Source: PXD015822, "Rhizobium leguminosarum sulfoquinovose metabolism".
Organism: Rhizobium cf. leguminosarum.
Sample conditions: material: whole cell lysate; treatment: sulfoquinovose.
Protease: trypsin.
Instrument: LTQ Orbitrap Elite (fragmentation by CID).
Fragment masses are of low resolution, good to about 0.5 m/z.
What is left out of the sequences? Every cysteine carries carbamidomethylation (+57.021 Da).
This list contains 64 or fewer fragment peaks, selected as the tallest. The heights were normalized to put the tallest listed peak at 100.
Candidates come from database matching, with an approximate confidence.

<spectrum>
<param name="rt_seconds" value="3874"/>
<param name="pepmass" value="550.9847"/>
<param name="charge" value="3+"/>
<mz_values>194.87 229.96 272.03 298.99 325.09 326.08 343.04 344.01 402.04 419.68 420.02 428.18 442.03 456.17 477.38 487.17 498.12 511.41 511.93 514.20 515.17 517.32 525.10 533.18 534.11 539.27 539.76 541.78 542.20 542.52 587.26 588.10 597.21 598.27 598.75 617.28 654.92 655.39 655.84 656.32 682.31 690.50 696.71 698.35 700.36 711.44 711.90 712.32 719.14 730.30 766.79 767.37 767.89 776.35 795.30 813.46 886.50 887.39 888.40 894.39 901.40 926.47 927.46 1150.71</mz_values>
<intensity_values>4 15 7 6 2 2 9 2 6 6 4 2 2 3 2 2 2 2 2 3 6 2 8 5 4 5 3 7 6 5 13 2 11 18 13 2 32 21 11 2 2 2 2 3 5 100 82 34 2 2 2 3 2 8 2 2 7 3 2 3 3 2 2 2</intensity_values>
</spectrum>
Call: TQLILEDLKPVEPR
Reliability: 0.99
Alternative assignments: none found
Mods: none; Share of listed intensity explained: 41%; Neutral mass: 1649.932 Da; Order taken from the database: T1-Q2, P10-E12, P13-R14
Peak identities:
711.44 y12(2+)
654.92 y11(2+)
598.27 y10(2+)
229.96 b2
597.21 y5
343.04 b3
272.03 y2
541.78 y9(2+)
419.68 y7(2+)
456.17 b4
698.35 b6
813.46 b7
926.47 b8
927.46 b8 13C